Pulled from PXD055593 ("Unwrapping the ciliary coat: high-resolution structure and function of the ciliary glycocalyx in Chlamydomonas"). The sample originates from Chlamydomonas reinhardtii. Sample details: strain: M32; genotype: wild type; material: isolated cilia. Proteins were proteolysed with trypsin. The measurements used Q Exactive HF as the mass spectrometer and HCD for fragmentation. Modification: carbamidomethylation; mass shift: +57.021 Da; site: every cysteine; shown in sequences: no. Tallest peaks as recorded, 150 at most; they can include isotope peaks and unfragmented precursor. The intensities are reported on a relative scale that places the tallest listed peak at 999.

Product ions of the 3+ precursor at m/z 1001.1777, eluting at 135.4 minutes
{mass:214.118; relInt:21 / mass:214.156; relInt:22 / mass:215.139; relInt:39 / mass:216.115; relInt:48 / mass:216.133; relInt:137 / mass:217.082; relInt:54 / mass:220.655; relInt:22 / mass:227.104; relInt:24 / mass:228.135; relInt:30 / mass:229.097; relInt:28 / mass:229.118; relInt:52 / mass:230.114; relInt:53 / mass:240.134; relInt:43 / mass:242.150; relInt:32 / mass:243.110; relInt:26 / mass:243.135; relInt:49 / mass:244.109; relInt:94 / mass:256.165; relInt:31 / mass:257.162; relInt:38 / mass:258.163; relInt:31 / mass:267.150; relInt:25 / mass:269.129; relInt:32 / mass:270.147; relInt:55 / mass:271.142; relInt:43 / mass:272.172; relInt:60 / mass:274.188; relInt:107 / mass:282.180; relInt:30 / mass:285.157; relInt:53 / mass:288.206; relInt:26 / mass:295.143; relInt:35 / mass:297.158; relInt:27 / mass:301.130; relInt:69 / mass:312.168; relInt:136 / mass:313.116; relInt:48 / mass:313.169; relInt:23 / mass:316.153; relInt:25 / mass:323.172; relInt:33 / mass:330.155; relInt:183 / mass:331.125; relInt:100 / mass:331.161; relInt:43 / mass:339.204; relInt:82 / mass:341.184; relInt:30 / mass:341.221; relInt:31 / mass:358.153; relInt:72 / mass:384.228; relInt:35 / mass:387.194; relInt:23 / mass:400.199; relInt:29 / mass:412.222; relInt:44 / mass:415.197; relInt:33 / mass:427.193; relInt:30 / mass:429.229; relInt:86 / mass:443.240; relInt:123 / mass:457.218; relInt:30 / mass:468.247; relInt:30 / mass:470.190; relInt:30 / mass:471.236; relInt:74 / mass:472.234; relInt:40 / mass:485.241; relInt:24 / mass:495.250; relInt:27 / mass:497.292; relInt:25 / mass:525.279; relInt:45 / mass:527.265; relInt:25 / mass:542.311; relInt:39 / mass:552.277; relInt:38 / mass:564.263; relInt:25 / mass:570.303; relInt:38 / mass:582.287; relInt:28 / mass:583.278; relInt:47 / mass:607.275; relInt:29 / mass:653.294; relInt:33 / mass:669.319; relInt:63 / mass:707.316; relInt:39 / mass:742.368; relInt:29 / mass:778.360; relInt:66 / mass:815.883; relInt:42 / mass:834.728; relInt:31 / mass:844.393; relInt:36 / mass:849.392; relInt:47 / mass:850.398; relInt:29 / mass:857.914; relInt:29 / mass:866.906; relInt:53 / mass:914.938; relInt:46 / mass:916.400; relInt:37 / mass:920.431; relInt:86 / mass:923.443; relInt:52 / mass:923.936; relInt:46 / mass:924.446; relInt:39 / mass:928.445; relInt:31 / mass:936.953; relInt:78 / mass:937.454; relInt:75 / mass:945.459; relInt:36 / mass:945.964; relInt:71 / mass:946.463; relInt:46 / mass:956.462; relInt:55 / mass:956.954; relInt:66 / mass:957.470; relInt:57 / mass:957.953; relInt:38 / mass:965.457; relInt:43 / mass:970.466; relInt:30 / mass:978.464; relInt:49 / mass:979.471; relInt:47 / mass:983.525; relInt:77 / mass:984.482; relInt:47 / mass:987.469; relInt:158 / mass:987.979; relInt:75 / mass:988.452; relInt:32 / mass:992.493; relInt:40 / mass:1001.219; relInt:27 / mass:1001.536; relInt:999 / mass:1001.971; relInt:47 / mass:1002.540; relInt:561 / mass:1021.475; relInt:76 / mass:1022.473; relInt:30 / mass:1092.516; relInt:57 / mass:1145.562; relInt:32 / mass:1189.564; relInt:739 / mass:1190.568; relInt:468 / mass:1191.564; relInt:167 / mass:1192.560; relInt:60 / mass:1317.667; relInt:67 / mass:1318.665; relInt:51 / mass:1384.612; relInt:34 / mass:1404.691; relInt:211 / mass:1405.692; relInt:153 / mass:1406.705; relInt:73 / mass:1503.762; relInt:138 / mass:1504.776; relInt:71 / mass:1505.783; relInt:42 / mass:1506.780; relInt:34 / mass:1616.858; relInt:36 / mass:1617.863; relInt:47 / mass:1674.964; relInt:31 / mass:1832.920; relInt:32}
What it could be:
1. LGGGWVESLGVNSELVSKPATAAASGCEVR, probability 0.99
Modified residues: only the fixed ones | Calculated mass: 3000.4975 Da | Precursor error: +4.6 ppm | Matched intensity: 42% | Protein: Uncharacterized protein (CHLRE_03g212305v5, A0A2K3DZW8) | Taxon: Chlamydomonas reinhardtii | Measured neutral mass: 3000.511 Da | Order not fixed by the main ion series: L1-G3, E7-N12, S13-E14, S25-E28, V29-R30
Marked peaks: internal AAA = 214.118, b3 = 228.135, internal AAS = 230.114, y2-17 = 257.162, b4-18 = 267.150, internal PAT = 270.147, internal GVN = 271.142, y2 = 274.188, b4 = 285.157, internal GGW = 301.130, internal NSE-18 = 313.116, internal VES = 316.153, internal NSE = 331.125, internal PATA = 341.184, internal GGGW = 358.153, internal GGWV = 400.199, internal PATAA = 412.222, internal WVE = 415.197, a5 = 443.240, b5 = 471.236, a6 = 542.311, b6 = 570.303, y6 = 707.316, y7 = 778.360, y8 = 849.392, y8 isotope = 850.398, y9 = 920.431, y10 = 1021.475, y10 isotope = 1022.473, y11 = 1092.516, y12 = 1189.564, y12 isotope = 1190.568, y12 2nd isotope = 1191.564, y12 3rd isotope = 1192.560, y13 = 1317.667, y13 isotope = 1318.665, y14 = 1404.691, y14 isotope = 1405.692, y14 2nd isotope = 1406.705, y15 = 1503.762, y15 isotope = 1504.776, y15 2nd isotope = 1505.783, y15 3rd isotope = 1506.780, y16 = 1616.858, y16 isotope = 1617.863, y18 = 1832.920